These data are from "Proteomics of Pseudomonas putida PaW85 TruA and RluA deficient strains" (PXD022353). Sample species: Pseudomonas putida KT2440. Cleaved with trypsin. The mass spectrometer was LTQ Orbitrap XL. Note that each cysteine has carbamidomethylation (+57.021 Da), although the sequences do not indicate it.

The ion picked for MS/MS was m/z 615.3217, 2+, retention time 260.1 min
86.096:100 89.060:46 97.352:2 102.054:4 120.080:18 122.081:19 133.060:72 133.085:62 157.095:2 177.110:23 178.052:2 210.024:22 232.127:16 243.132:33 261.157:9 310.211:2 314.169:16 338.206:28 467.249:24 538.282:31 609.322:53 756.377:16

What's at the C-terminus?
Glycine (G).

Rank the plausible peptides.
{"[Gln->pyro-Glu]-QLLEAAFLEVGG": "99%"}

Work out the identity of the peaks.
86.096 = immonium L/I | 102.054 = immonium E | 120.080 = immonium F | 133.060 = y2 | 157.095 = internal VG | 232.127 = y3 | 243.132 = internal LE | 261.157 = internal FL | 310.211 = a3 | 314.169 = internal LEA | 338.206 = b3 | 467.249 = b4 | 538.282 = b5 | 609.322 = b6

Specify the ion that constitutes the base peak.
The peak at m/z 86.096 is immonium L/I: the immonium ion of leucine or isoleucine.